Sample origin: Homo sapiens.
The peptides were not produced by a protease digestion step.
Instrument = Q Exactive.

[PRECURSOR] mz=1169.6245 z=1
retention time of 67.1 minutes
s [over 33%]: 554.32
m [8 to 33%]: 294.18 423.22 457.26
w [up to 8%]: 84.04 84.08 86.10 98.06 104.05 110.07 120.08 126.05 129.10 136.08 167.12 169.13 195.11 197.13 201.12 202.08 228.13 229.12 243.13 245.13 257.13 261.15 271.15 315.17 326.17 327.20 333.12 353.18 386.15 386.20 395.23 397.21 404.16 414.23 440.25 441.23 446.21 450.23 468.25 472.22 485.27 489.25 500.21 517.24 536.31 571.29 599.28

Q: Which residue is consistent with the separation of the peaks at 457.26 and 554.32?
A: Subtraction gives 97.06, which matches the residue mass of proline (P) (97.05).

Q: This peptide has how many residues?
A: It contains 11 residues.

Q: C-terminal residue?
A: Leucine or isoleucine, L/I.

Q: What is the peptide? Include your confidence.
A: AMSNLVPPVEL
Confidence: 99%

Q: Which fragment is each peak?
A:
Imm-E-H2O	84.04
Imm-L/I	86.10
Imm-M	104.05
int(PP-CO)	167.12
int(VP-CO)	169.13
int(PP)	195.11
int(VP)	197.13
int(VE-CO)	201.12
int(SN)	202.08
int(NL)	228.13
int(VE)	229.12
y2-H2O+	243.13
y2+	261.15
int(VPP)	294.18
int(SNL)	315.17
int(PVE)	326.17
int(NLV)	327.20
int(MSN)	333.12
b4+	404.16
int(SNLV)	414.23
int(PPVE)	423.22
int(MSNL)	446.21
y4+	457.26
a5+	489.25
b5-NH3+	500.21
b5+	517.24
y5-H2O+	536.31
y5+	554.32
b6-NH3+	599.28

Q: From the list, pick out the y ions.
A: y2, y4 and y5.

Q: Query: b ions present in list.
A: b4 and b5.

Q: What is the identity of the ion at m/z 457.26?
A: At m/z 457.26: y4+, corresponding to the last 4 residues (PVEL), charge 1+.

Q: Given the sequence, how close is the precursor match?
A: The expected m/z is 1169.6235, making the error +0.9 ppm.